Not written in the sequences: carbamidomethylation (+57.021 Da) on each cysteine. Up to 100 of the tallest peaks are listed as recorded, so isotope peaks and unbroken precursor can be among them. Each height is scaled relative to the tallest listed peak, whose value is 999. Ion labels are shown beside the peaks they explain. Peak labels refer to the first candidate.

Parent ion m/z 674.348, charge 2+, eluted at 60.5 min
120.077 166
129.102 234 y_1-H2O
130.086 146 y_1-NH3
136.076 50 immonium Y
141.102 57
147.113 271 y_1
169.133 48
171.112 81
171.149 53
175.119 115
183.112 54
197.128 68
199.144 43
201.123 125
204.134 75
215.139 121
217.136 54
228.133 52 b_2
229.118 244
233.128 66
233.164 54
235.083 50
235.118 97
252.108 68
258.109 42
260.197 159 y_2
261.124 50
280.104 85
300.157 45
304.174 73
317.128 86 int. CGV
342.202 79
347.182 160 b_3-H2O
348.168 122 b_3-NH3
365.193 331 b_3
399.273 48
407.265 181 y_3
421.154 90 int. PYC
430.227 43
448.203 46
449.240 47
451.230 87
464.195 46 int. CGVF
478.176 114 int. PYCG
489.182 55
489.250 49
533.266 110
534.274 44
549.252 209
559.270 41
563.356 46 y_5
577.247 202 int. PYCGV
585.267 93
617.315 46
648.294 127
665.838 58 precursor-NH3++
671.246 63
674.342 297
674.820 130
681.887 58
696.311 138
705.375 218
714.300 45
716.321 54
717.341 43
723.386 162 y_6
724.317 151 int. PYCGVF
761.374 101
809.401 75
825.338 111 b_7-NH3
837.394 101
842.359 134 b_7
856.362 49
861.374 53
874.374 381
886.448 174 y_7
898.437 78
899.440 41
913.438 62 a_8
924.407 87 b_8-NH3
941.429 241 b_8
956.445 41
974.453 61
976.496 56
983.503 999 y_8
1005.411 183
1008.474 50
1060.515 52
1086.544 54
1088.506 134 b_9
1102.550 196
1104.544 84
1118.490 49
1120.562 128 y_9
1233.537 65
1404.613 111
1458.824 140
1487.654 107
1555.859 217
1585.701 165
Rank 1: LNHPYCGVFLK (confidence 0.99)
PTMs: only the fixed ones
Bond coverage: 9 of 10
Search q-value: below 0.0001
Precursor neutral mass: 1346.681 Da
Likely also present: LGEAPM[+15.9949]FEDDHLDSSPSR (3+), giving b_2 (171.112) | y_1 (175.119) | b_3 (300.157) | y_5 (533.266) | y_6 (648.294) | y_7 (761.374) | y_8 (898.437)

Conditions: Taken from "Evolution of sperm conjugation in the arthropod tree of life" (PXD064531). Sample conditions: organism: Cuerna striata; material: spermatostyles (pooled from several males); extract: SDS-PAGE gel slice, in-gel tryptic digest; fraction: gel slice 2. The protease here was trypsin. What were the spectra measured on? Orbitrap Fusion Lumos.